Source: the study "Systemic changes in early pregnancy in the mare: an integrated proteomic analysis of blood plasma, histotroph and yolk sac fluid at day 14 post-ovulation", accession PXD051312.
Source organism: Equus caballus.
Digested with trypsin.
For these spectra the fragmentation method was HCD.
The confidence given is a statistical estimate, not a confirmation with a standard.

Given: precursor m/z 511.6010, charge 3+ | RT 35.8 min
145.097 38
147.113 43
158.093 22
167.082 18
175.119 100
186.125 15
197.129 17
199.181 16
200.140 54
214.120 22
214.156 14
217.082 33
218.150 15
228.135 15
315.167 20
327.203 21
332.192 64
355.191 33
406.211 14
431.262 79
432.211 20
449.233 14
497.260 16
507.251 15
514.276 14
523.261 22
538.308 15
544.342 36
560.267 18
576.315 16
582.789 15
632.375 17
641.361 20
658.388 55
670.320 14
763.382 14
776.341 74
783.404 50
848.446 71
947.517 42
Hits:
1. KTSDQTDVNLVNAK, probability 99%
Molecular formula: C63H109N19O25
Theoretical neutral mass: 1531.7842 Da
Precursor mass error: -2.0 ppm
Bond coverage: 10 of 13
Source protein: D-3-phosphoglycerate dehydrogenase (PHGDH, F7A9G6)
Neutral mass: 1531.781 Da
Order not fixed by the main ion series: K1-S3, T6-D7
Peak annotations:
ion	m/z
y4	431.262
b7	776.341
y3	332.192
y6	658.388
y2-H2O	200.140
y1	147.113
y5	544.342
internal-VNL	327.203
y6-NH3	641.361
b4	432.211
y3-NH3	315.167
b5	560.267
y2	218.150
y11 3+	406.211